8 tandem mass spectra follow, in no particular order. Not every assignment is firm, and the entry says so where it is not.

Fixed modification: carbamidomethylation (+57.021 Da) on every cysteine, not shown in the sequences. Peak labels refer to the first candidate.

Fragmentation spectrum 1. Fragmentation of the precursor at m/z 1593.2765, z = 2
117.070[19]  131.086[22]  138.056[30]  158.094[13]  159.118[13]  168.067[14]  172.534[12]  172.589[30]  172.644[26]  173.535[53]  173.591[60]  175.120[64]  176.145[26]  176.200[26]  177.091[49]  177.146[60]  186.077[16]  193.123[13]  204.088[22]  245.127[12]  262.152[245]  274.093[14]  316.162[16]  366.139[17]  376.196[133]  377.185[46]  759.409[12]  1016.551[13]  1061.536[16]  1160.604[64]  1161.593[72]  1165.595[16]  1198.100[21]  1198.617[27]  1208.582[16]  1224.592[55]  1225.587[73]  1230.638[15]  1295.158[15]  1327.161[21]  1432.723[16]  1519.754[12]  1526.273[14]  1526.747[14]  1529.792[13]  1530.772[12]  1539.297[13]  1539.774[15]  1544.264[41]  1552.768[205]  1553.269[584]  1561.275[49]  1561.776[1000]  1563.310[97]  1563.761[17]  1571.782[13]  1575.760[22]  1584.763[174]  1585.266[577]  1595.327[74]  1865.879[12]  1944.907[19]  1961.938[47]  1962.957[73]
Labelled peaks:
- y1 +R, 175.120
- y2 +S, 262.152
- y3 +N, 376.196
- y11, 1224.592
- b8, 1061.536
- b16, 1961.938
- y1-NH3, 158.094
- y2-NH3, 245.127
- y11-CH4SO, 1160.604
- y17-NH3, 1865.879
- b16-NH3, 1944.907
- b20-H2O^2, 1165.595
- precursor-CH4SO^2, 1561.275
- precursor-NH3^2, 1584.763
- y11 isotope, 1225.587
- precursor-NH3^2 isotope, 1585.266
- b16 isotope, 1962.957
Rank 1: QLYEEEIRELQSQISDTSVVLSM[Oxidation]DNSR (tentative)
Precursor neutral mass: 3184.538 Da

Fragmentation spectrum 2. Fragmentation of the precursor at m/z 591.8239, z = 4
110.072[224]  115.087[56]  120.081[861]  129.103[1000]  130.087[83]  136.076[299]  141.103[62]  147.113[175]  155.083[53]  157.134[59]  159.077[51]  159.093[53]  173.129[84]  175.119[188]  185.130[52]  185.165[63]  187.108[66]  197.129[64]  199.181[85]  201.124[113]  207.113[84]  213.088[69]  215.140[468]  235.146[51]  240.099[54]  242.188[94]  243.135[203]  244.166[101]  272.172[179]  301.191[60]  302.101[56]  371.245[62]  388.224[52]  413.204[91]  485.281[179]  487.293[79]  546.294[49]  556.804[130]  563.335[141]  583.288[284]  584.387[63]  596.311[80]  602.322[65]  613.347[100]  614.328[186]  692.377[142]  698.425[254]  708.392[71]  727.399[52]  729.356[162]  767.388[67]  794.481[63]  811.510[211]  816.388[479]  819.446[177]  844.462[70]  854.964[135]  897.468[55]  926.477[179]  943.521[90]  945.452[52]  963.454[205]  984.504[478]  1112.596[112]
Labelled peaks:
- y1 +K, 147.113
- y2 +P, 244.166
- y3 +G, 301.191
- y4 +S, 388.224
- y5 +V, 487.293
- y6 +D, 602.322
- y10, 984.504
- y11 +K, 1112.596
- y11^2, 556.804
- y12^2 +I, 613.347
- y16^2, 819.446
- y17^2 +A, 854.964
- b2 +LE, 243.135
- b7, 727.399
- y1-H2O, 129.103
- y1-NH3, 130.087
- y5-H2O^2, 235.146
- a2, 215.140
- internal-EGD, 302.101
- internal-PSLD, 413.204
Rank 1: LEGDIKAPSLDIKGPEVDVSGPK (confident)
Monoisotopic mass: 2363.2584 Da
Mass error: +3.4 ppm
Cleavages seen: 12 of 22
Protein match: Neuroblast differentiation-associated protein AHNAK (AHNAK, Q09666)
Organism: Homo sapiens
Precursor neutral mass: 2363.266 Da
Order not shown by the fragments: L1-E2, G3-K6, P8-D11, G14-V17

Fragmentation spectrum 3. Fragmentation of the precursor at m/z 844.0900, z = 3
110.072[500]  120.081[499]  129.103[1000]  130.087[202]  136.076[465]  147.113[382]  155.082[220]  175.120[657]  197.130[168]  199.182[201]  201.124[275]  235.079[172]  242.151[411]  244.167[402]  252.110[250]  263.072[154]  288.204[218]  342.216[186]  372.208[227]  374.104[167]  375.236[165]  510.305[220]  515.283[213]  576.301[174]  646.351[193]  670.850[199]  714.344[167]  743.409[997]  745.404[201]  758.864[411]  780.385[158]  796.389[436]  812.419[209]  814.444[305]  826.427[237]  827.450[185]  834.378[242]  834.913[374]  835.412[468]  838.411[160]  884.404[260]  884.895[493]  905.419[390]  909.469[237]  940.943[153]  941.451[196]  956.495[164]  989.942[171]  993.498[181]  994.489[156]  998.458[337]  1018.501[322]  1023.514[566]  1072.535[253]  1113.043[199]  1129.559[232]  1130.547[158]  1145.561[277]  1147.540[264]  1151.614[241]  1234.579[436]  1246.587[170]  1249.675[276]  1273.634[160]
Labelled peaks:
- y1 +R, 175.120
- y2 +L, 288.204
- y6, 796.389
- y7 +I, 909.469
- y8 +N, 1023.514
- y9 +K, 1151.614
- b2 +LQ, 242.151
- b7-CH4SO, 812.419
- b10-NH3, 1234.579
- precursor-NH3^3, 838.411
- imm(F), 120.081
- imm(Y), 136.076
Rank 1: LQTM[Oxidation]KEELDFQKNIYSEELR (fairly confident)
Monoisotopic mass: 2529.2421 Da
Mass error: +2.4 ppm
Cleavages seen: 7 of 19
Protein match: Prelamin-A/C (LMNA, P02545)
Organism: Homo sapiens
Precursor neutral mass: 2529.248 Da
Order not shown by the fragments: L1-Q2, T3-Q11, Y15-E18

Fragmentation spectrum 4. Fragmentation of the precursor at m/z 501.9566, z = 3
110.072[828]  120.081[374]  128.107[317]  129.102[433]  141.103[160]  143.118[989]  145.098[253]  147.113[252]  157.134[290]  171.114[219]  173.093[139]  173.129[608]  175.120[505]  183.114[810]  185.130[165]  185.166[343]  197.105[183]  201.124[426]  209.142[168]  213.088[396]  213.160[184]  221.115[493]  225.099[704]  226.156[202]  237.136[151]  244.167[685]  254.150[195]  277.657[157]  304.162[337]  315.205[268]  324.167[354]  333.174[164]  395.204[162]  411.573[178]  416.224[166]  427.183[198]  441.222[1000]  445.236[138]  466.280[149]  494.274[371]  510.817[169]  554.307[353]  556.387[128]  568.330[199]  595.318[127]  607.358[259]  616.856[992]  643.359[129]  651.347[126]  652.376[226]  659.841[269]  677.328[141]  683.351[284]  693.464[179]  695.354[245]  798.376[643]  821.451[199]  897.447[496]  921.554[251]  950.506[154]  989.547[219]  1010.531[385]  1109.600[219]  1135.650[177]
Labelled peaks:
- y1 +K, 147.113
- y2 +P, 244.167
- y3 +A, 315.205
- y5 +LK, 556.387
- y8 +DLH, 921.554
- y9^2 +V, 510.817
- y10 +D, 1135.650
- y10^2, 568.330
- y11^2 +P, 616.856
- y11^3, 411.573
- y12^2 +A, 652.376
- b2 +VT, 201.124
- y1-H2O, 129.102
- y2-H2O, 226.156
- b2-H2O, 183.114
- b3-H2O, 254.150
- a2, 173.129
- internal-PDVD, 427.183
- internal-PDVDLH, 677.328
- imm(H), 110.072
Rank 1: VTAPDVDLHLKAPK (confident)
Monoisotopic mass: 1502.8457 Da
Mass error: +1.5 ppm
Cleavages seen: 9 of 13
Protein match: Neuroblast differentiation-associated protein AHNAK (AHNAK, Q09666)
Organism: Homo sapiens
Precursor neutral mass: 1502.848 Da
Order not shown by the fragments: V1-T2, D7-H9, L10-K11

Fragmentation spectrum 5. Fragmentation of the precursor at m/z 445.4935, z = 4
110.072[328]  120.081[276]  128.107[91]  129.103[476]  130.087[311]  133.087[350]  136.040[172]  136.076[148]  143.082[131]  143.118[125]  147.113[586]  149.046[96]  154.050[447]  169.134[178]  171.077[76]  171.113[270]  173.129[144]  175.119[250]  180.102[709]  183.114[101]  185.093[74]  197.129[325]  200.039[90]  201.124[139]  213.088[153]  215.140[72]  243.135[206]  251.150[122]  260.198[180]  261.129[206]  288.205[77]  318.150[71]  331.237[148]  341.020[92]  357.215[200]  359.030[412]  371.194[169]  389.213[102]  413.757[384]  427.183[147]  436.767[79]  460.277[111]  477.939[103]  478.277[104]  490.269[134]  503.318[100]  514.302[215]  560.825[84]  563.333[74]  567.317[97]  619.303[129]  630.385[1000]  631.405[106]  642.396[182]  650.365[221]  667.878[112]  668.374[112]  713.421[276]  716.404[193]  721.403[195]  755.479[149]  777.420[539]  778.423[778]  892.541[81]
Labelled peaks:
- y1 +K, 147.113
- y5, 514.302
- y6 +K, 642.396
- y7 +L, 755.479
- y8 +H, 892.541
- y9^2 +L, 503.318
- y10^2 +D, 560.825
- y12^2 +DV, 667.878
- y13^2 +P, 716.404
- y13^3, 477.939
- b2 +IS, 201.124
- y1-H2O, 129.103
- y1-NH3, 130.087
- b2-H2O, 183.114
- a2, 173.129
- internal-PDVD, 427.183
- imm(H), 110.072
- y13^3 isotope, 478.277
Rank 1: ISM[Oxidation]PDVDLHLKGPNVK (confident)
Monoisotopic mass: 1777.9397 Da
Mass error: +2.9 ppm
Cleavages seen: 10 of 15
Protein match: Neuroblast differentiation-associated protein AHNAK (AHNAK, Q09666)
Organism: Homo sapiens
Precursor neutral mass: 1777.945 Da
Order not shown by the fragments: I1-S2, D5-V6, G12-V15

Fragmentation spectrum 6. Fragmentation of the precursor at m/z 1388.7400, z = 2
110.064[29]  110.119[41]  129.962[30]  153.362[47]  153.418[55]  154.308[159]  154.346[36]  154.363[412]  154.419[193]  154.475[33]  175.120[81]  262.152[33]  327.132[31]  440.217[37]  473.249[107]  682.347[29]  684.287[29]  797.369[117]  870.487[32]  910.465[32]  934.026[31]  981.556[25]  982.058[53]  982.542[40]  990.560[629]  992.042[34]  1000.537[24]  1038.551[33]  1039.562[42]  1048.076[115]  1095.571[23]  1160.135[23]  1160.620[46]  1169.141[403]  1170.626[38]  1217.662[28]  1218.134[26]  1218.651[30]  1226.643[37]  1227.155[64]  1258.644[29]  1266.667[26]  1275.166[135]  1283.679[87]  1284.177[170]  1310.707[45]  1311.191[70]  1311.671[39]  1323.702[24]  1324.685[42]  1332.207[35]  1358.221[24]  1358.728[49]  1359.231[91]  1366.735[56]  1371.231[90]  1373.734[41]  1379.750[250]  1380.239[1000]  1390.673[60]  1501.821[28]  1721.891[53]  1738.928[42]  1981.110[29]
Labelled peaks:
- y1 +R, 175.120
- y2 +S, 262.152
- y4 +PN, 473.249
- y7 +LQR, 870.487
- y10 +SLF, 1217.662
- y15, 1738.928
- y16^2 +K, 934.026
- y17^2 +L, 990.560
- y18^2 +D, 1048.076
- y20^2 +LE, 1169.141
- y21^2 +D, 1226.643
- y22^2 +N, 1283.679
- y23^2 +P, 1332.207
- b4, 440.217
- b6 +LE, 682.347
- b7 +D, 797.369
- b8 +L, 910.465
- b9 +K, 1038.551
- b10 +G, 1095.571
- b11 +Y, 1258.644
- y8-NH3, 1000.537
- y13-NH3, 1501.821
- y15-NH3, 1721.891
- y17-H2O^2, 981.556
- y17-NH3^2, 982.058
- y18-NH3^2, 1039.562
- y20-H2O^2, 1160.135
- y20-NH3^2, 1160.620
- y21-NH3^2, 1218.134
- y22-NH3^2, 1275.166
- y23-NH3^2, 1323.702
- precursor-H2O^2, 1379.750
- precursor-NH3^2, 1380.239
- internal-PND, 327.132
- internal-PNDLED, 684.287
- y21^2 isotope, 1227.155
- y22^2 isotope, 1284.177
Rank 1: LPNDLEDLKGYTSLSLFLQRPNSR (confident)
Monoisotopic mass: 2775.4555 Da
Mass error: +3.6 ppm
Cleavages seen: 15 of 23
Protein match: Laminin subunit alpha-3 (LAMA3, Q16787)
Organism: Homo sapiens
Precursor neutral mass: 2775.465 Da
Order not shown by the fragments: L5-E6, T12-L14, S15-F17, L18-R20, P21-N22

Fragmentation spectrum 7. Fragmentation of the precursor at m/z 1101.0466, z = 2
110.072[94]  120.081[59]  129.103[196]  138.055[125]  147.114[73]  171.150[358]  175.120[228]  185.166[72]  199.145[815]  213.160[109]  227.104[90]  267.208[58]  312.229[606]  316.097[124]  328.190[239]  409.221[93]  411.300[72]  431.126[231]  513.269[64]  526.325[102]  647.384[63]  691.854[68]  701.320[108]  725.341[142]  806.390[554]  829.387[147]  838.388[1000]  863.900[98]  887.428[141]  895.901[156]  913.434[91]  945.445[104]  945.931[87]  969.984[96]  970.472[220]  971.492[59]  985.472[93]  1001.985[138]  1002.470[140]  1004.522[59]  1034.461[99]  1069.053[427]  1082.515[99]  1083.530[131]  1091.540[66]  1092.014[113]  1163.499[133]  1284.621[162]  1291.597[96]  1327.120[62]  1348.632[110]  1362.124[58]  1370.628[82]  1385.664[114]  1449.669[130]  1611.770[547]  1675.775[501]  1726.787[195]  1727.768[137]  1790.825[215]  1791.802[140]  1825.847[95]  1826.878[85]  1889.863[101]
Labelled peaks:
- y1 +R, 175.120
- y3 +AY, 409.221
- y5 +YE, 701.320
- y7 +SV, 887.428
- y8 +M[Oxidation], 1034.461
- y9 +E, 1163.499
- y10 +K, 1291.597
- y11 +G, 1348.632
- y12 +T, 1449.669
- y12^2, 725.341
- y14 +PE, 1675.775
- y14^2, 838.388
- y15 +D, 1790.825
- y15^2, 895.901
- y16 +V, 1889.863
- y16^2, 945.445
- y17^2 +I, 1001.985
- b2 +VV, 199.145
- b3 +I, 312.229
- b4 +V, 411.300
- b5 +D, 526.325
- y8-CH4SO, 970.472
- y11-CH4SO, 1284.621
- y14-CH4SO, 1611.770
- y14-CH4SO^2, 806.390
- y14-H2O^2, 829.387
- y15-CH4SO, 1726.787
- y15-CH4SO^2, 863.900
- y16-CH4SO^2, 913.434
- y17-CH4SO^2, 969.984
- a2, 171.150
- precursor-CH4SO^2, 1069.053
- internal-VI-CO, 185.166
- internal-VI, 213.160
- internal-PE, 227.104
- internal-IVD, 328.190
- internal-PETGK, 513.269
Rank 1: VVIVDPETGKEM[Oxidation]SVYEAYR (confident)
Monoisotopic mass: 2200.0722 Da
Mass error: +2.9 ppm
Cleavages seen: 13 of 18
Protein match: Plectin (PLEC, Q15149)
Organism: Homo sapiens
Precursor neutral mass: 2200.079 Da
Order not shown by the fragments: P6-E7, S13-V14, Y15-E16, A17-Y18

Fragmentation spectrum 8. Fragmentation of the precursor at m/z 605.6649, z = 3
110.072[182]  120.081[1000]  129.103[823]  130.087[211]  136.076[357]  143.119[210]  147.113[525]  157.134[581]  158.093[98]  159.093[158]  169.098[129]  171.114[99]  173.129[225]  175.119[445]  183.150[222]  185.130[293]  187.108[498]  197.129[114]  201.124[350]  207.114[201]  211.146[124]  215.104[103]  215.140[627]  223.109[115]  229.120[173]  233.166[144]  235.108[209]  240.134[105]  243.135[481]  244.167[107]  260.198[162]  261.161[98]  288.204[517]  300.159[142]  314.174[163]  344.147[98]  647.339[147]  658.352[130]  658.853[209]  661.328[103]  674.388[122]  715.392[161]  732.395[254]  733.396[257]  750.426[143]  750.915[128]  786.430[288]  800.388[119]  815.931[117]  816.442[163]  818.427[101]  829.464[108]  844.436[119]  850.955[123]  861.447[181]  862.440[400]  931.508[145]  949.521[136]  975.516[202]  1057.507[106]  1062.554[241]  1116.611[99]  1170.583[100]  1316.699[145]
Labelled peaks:
- y1 +K, 147.113
- y7, 818.427
- y8 +L, 931.508
- y14^2, 815.931
- b2 +AL, 185.130
- b3 +D, 300.159
- y1-H2O, 129.103
- y1-NH3, 130.087
- a2, 157.134
Rank 1: ALDIDVEKLTQAELEK (fairly confident)
Monoisotopic mass: 1813.9673 Da
Mass error: +3.1 ppm
Cleavages seen: 5 of 15
Protein match: Phosphatidylinositol 4-phosphate 3-kinase C2 domain-containing subunit alpha (PIK3C2A, O00443)
Organism: Homo sapiens
Precursor neutral mass: 1813.973 Da
Order not shown by the fragments: A1-L2, I4-K8, T10-E15

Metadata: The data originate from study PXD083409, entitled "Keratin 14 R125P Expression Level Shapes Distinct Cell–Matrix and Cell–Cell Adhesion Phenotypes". Sample organism: Homo sapiens. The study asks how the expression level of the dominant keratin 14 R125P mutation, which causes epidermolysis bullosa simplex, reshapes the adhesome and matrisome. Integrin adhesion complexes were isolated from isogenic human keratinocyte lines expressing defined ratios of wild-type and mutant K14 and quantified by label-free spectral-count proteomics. Sample conditions: material: integrin adhesion complexes from keratinocytes; time: 72 h culture; extract: DTBP-crosslinked integrin adhesion complex isolation, in-gel trypsin digestion. Peptides were generated by digestion with trypsin. What were the spectra measured on? Q Exactive HF.